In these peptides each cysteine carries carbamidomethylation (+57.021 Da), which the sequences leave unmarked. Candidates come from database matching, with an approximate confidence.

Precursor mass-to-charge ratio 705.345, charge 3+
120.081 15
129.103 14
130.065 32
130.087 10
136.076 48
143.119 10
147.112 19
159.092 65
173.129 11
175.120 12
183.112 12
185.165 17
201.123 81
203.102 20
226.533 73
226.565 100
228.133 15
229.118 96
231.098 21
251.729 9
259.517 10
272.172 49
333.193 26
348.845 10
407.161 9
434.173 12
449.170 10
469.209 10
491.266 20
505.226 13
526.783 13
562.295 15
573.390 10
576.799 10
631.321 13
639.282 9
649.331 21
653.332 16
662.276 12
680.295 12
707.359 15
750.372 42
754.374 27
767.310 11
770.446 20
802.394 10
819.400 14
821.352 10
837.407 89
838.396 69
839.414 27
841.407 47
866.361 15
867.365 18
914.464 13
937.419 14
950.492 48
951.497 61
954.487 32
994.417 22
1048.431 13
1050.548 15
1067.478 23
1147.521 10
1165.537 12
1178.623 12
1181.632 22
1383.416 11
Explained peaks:
| m/z | ion |
|---|---|
| 147.112 | y(1) |
| 333.193 | y(2) |
| 491.266 | y(4) |
| 562.295 | y(5) |
| 649.331 | y(6) |
| 750.372 | y(7) |
| 837.407 | y(8) |
| 950.492 | y(9) |
| 229.118 | b(2) |
| 680.295 | b(6) |
| 866.361 | b(7) |
| 937.419 | b(8) |
| 994.417 | b(9) |
| 129.103 | y(1)-H2O |
| 130.087 | y(1)-NH3 |
| 631.321 | y(6)-H2O |
| 819.400 | y(8)-H2O |
| 662.276 | b(6)-H2O |
| 1048.431 | b(10)-NH3 |
| 1147.521 | b(11)-NH3 |
| 201.123 | a(2) |
| 228.133 | int(GAV) |
| 136.076 | imm. Y |
| 159.092 | imm. W |
Interpretation: VEYSSNWAGAVLSTSAGTWK
P(correct): 0.99
Monoisotopic mass: 2113.0116 Da | Cleavages seen: 13 of 19 | Precursor neutral mass: 2113.013 Da | Specificity: one end was not made by the enzyme

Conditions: The specimen is from Fomitopsis pinicola. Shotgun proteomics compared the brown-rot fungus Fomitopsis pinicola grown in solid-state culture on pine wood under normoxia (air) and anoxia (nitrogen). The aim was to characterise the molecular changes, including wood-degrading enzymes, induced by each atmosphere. Peptides were produced with trypsin as the protease. The mass spectrometer used for acquisition was Orbitrap Exploris 480.